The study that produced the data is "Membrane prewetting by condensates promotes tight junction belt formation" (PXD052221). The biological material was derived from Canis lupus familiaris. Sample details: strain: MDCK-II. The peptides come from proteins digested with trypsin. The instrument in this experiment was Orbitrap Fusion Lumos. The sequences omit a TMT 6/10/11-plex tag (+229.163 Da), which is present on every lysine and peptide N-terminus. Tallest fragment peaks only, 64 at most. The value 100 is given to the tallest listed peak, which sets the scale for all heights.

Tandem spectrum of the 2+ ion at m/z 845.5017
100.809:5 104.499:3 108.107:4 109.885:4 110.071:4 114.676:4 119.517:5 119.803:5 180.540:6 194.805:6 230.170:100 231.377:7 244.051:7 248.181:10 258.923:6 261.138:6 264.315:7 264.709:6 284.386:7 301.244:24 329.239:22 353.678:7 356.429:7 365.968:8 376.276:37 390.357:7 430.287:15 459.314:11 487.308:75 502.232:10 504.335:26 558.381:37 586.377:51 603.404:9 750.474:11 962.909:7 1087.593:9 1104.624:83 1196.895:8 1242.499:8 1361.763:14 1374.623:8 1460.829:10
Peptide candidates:
- VTGVPGAEFVQK [almost certain, 99%]
Modifications: only the fixed ones; Error: +1.3 ppm; Matched intensity: 76%; Backbone bonds with an ion: 8 of 11; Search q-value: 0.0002; Observed mass: 1688.989 Da; Stretches of unproven order: P5-E8
Peak assignments: 376.276 [y1], 504.335 [y2], 603.404 [y3], 750.474 [y4], 1104.624 [y8], 1361.763 [y11], 329.239 [b1], 430.287 [b2], 487.308 [b3], 586.377 [b4], 1087.593 [b9], 301.244 [a1], 459.314 [a3], 558.381 [a4], 502.232 [PGAEF internal], 230.170 [intact tag]